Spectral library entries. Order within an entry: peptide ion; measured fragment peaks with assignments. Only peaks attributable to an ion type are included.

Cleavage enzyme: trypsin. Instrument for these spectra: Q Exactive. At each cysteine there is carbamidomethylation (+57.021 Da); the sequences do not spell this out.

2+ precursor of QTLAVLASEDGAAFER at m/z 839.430
101.070[17] <a1+>
102.056[4] <Imm-E>
120.081[36] <Imm-F>
175.119[36] <y1+>
185.128[4] <int(LA)>
187.145[6] <int(TL-CO)>
202.119[4] <a2+>
212.103[33] <b2-H2O+>
213.087[6] <b2-NH3+>
213.161[4] <int(VL)>
215.139[9] <int(TL)>
230.114[32] <b2+>
244.094[4] <int(DGA)>
284.199[8] <int(LAV)>
286.177[12] <int(TLA)>
287.138[5] <y2-NH3+>
325.187[20] <b3-H2O+>
326.170[33] <b3-NH3+>
343.200[12] <b3+>
396.224[20] <b4-H2O+>
397.208[39] <b4-NH3+>
414.235[20] <b4+>
495.294[12] <b5-H2O+>
496.280[5] <b5-NH3+>
650.329[91] <y6+>
765.353[16] <y7+>
894.399[13] <y8+>
981.430[46] <y9+>
1052.467[86] <y10+>
1165.552[100] <y11+>
1264.630[26] <y12+>
Estimated probability: 0.99